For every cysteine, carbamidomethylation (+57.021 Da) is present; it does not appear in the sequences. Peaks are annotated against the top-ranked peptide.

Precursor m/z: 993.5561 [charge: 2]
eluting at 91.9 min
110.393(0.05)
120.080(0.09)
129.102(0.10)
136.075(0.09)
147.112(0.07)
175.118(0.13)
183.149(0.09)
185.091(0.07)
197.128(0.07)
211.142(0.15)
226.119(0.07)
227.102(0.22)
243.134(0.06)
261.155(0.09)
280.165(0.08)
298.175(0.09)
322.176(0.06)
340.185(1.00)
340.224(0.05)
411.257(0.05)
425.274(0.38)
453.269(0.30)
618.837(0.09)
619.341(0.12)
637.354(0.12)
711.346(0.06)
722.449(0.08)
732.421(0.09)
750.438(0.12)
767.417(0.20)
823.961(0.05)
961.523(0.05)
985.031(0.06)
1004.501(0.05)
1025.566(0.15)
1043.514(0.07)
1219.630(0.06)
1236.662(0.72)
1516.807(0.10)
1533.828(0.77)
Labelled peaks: y1 at 147.112; y2 at 261.155; y9 at 1025.566; y11 at 1236.662; y11++ at 618.837; y14 at 1533.828; y14++ at 767.417; y15++ at 823.961; b2 at 211.142; b3 at 340.185; b4 at 453.269; b6 at 637.354; b7 at 750.438; b9 at 961.523; y1-H2O at 129.102; y11-NH3 at 1219.630; y14-NH3 at 1516.807; b3-H2O at 322.176; b6-H2O at 619.341; b7-H2O at 732.421; a2 at 183.149; a4 at 425.274; parent-NH3++ at 985.031; int. PS at 185.091; int. PE at 227.102; int. EI at 243.134; int. IPS-H2O at 280.165; int. IPS at 298.175; int. IPSI at 411.257
Interpretation: LPEIPSIPNPLNNLNVNK (0.90)
PTMs: none
Calculated mass: 1985.0946 Da
Error: +1.5 ppm
Backbone bonds with an ion: 8 of 17
Organism: Marchantia polymorpha
Measured neutral mass: 1985.098 Da
Stretches of unproven order: L1-P2, P5-S6, P8-N9, P10-V16

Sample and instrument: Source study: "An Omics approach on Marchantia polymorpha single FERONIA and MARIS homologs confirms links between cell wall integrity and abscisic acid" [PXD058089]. The sample analysed here came from Marchantia polymorpha. Recorded for this sample: run type: fraction series; material: thallus with rhizoids; pooled conditions: Tak-1, Tak-2, Mpfer-1, Mpmri-1; extract: strong cation exchange fractionation; fraction: SCX fraction 8. Protein digestion was performed with trypsin. Peptides were fragmented with HCD and the spectra were recorded on Q Exactive Plus.